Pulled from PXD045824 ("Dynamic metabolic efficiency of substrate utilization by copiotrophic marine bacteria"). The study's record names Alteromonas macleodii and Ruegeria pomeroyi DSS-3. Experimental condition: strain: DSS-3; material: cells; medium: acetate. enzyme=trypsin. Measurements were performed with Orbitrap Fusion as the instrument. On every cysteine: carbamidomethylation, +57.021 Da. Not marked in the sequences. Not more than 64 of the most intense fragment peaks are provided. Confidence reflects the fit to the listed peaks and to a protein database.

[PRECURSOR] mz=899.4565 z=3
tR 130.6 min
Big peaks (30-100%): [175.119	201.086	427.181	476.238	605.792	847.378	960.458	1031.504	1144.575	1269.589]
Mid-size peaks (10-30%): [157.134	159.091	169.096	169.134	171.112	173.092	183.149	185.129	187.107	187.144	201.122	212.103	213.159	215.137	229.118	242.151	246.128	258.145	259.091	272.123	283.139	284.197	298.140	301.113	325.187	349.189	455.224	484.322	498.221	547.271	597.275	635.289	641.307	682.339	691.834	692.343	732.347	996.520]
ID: ATPANWQTGQDVIVALALDNAAAEEK
Assignment confidence: fairly high
Alternatives: nothing close
PTMs: none
Molecular formula: C117H186N32O41
Calculated monoisotopic mass: 2695.3453 Da
Error: +0.9 ppm
Backbone bonds with an ion: 11 of 25
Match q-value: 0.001
Protein: Alkyl hydroperoxide reductase C (SPO3383, Q5LN29)
Location: 174-199
Protein's organism: Ruegeria pomeroyi
Peptide ends: one end was not made by the enzyme
Fragment annotation: y_10 at 1031.504 | y_9 at 960.458 | internal AE at 201.086 | b_12 at 1269.589 | y_8 at 847.378 | y_4 at 476.238 | y_11 at 1144.575 | b_2 at 173.092 | y_5 at 547.271 | b_6 at 641.307 | internal PA at 169.096 | internal AAE at 272.123 | y_7 at 732.347 | internal PANWQ at 597.275 | internal AL at 185.129 | internal VI at 213.159 | internal LD at 229.118 | internal PAN at 283.139 | internal GQD at 301.113 | a_3 at 242.151 | b_5 at 455.224 | y_2-H2O at 258.145 | internal IVA at 284.197 | internal VA at 171.112 | internal LD-CO at 201.122 | internal AL-CO at 157.134 | internal EE at 259.091 | imm W at 159.091